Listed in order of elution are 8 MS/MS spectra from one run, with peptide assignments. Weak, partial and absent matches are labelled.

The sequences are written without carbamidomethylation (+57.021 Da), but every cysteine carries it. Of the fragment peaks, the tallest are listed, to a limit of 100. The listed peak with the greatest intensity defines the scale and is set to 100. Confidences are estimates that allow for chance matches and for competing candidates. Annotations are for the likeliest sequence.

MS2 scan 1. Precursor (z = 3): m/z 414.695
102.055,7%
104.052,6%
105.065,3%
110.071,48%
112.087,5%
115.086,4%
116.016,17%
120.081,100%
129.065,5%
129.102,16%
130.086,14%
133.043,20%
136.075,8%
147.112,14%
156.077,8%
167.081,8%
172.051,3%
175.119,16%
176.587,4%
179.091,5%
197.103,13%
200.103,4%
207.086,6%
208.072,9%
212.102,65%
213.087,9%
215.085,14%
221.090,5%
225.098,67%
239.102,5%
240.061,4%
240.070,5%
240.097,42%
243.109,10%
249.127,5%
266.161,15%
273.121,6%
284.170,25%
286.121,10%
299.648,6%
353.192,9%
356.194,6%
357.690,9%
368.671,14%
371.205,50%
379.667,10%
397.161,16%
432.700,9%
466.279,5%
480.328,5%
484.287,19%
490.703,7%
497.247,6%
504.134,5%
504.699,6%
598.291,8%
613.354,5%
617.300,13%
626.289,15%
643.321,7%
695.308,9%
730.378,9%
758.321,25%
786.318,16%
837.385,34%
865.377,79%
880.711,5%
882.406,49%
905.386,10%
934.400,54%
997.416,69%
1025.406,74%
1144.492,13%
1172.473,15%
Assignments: none
ID: unknown

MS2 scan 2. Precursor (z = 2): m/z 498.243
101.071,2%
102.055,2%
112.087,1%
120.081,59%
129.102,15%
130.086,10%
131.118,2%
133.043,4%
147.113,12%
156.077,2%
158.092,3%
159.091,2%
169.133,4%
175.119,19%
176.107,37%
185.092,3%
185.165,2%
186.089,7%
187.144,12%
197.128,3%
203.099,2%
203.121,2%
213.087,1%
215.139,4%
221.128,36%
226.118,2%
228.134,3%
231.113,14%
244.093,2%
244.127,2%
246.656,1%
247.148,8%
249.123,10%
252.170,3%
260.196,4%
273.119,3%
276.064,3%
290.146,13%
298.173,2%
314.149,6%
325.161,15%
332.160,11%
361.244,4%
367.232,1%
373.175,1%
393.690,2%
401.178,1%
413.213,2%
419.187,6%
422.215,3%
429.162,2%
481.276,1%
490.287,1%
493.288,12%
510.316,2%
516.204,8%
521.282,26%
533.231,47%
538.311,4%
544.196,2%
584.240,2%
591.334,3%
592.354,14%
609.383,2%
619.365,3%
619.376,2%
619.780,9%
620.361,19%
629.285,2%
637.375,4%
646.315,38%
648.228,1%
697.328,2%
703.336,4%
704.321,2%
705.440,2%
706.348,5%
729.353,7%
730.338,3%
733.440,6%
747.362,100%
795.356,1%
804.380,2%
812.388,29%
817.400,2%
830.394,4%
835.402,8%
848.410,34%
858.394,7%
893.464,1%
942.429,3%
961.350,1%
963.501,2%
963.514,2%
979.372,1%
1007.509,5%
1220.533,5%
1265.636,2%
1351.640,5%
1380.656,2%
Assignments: none
ID: unassigned

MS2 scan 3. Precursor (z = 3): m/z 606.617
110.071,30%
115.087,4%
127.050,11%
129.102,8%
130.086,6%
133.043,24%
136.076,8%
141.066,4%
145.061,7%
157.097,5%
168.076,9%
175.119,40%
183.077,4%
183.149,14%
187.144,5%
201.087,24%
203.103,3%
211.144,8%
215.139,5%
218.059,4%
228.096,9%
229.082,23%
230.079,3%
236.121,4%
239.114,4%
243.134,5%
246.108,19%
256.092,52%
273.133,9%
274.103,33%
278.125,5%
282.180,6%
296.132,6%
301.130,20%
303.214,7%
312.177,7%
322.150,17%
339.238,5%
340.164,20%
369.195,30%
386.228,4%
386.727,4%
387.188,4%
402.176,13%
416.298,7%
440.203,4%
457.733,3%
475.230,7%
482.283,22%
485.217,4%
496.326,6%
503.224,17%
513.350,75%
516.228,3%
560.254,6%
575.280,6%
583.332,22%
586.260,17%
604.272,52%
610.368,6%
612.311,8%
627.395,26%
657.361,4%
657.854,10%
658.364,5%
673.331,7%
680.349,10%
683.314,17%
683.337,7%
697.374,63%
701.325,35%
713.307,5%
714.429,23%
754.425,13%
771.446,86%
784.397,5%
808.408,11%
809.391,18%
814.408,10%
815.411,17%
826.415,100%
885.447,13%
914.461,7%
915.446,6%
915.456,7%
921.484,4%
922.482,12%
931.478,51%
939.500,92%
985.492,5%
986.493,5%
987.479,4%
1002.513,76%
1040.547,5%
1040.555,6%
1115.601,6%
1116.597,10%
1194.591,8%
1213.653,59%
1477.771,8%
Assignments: none
ID: none found

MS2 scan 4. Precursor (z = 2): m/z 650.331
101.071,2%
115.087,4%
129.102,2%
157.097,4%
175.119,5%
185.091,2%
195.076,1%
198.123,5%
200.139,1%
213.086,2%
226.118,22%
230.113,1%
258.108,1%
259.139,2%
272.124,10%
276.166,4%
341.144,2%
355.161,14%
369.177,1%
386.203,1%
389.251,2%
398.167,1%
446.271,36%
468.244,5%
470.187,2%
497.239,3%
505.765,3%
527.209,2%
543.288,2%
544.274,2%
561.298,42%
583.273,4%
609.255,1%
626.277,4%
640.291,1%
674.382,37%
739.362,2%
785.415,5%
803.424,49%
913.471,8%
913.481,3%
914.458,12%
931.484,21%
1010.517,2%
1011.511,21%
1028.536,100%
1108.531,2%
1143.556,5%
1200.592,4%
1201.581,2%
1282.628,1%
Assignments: none
ID: not identified

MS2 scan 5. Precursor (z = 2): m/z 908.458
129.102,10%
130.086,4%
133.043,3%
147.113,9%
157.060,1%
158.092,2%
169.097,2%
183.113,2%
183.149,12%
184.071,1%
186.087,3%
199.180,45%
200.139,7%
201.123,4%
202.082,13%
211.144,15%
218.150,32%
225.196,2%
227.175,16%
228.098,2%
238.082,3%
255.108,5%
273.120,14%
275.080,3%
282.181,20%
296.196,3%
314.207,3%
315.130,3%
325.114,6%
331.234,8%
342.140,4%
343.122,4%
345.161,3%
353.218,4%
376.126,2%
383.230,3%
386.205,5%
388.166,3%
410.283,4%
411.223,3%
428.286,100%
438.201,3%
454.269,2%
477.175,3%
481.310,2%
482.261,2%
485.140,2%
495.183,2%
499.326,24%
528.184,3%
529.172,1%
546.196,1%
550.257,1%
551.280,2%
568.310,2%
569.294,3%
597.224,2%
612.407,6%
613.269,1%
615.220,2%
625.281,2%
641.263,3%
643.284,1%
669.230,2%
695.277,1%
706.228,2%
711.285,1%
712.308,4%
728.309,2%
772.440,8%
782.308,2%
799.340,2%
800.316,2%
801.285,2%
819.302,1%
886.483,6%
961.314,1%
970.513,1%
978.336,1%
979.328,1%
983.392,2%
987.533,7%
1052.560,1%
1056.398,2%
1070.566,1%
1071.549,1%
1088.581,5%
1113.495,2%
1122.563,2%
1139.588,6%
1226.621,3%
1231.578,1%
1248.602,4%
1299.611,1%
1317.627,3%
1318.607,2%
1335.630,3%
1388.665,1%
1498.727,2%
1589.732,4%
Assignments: none
ID: no confident match

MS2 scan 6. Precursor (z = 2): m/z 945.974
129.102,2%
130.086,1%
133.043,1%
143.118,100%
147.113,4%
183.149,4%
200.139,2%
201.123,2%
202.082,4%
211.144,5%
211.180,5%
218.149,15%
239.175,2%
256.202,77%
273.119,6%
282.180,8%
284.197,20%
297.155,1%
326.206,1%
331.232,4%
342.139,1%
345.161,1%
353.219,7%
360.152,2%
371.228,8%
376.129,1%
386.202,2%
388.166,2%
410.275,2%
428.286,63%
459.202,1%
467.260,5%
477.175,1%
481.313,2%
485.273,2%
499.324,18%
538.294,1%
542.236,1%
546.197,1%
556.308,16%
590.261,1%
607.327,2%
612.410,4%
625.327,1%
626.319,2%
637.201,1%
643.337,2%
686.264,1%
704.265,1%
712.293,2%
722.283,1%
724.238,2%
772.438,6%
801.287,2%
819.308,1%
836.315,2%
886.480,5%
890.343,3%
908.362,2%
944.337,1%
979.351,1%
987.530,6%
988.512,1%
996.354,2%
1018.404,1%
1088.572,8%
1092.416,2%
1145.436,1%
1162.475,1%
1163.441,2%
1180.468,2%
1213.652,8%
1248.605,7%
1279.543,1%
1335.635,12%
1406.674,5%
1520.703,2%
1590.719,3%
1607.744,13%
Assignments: none
ID: unknown

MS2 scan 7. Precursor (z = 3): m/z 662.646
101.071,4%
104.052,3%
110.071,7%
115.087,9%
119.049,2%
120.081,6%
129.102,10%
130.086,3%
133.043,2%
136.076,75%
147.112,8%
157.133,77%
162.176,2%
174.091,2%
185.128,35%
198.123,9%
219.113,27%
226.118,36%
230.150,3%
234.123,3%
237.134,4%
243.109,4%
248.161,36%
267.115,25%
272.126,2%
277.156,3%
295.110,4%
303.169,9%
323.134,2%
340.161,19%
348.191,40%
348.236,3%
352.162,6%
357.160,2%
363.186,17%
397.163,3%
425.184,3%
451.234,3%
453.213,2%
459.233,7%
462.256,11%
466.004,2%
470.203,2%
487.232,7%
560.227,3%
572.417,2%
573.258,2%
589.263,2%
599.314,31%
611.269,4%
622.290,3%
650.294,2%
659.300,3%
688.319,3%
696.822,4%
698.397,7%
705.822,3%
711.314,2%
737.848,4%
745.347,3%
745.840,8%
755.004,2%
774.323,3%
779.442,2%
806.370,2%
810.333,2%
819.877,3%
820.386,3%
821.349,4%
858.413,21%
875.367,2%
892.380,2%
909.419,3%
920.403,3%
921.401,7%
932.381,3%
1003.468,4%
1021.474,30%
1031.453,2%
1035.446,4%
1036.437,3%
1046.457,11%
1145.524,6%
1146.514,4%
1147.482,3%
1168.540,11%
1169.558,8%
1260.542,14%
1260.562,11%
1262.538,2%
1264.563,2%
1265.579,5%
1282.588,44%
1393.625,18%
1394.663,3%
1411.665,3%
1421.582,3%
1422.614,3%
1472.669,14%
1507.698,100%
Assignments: none
ID: no confident match

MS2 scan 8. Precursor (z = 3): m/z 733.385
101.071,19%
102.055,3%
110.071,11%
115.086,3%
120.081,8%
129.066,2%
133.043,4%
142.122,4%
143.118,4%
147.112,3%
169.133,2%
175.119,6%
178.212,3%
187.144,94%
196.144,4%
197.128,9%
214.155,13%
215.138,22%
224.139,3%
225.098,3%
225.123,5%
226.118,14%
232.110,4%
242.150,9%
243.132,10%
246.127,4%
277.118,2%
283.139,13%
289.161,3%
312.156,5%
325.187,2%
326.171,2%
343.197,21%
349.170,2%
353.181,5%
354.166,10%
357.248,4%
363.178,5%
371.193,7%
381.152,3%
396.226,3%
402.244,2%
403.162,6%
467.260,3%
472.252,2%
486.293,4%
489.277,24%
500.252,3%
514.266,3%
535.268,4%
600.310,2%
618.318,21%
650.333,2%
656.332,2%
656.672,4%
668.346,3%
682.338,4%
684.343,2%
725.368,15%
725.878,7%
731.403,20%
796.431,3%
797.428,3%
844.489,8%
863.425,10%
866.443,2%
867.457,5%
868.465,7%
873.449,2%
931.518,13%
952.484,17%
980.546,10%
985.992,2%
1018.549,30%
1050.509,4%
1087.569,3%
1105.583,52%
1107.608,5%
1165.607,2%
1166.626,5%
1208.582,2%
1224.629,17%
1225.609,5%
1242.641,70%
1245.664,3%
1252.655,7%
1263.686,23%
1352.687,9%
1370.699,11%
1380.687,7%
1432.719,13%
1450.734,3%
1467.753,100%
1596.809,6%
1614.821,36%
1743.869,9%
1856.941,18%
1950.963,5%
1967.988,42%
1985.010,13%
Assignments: none
ID: unidentified

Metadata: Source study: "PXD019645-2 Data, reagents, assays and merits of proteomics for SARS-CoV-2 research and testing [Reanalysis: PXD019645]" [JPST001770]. The proteins had been digested by trypsin. Data were collected on Orbitrap Fusion Lumos.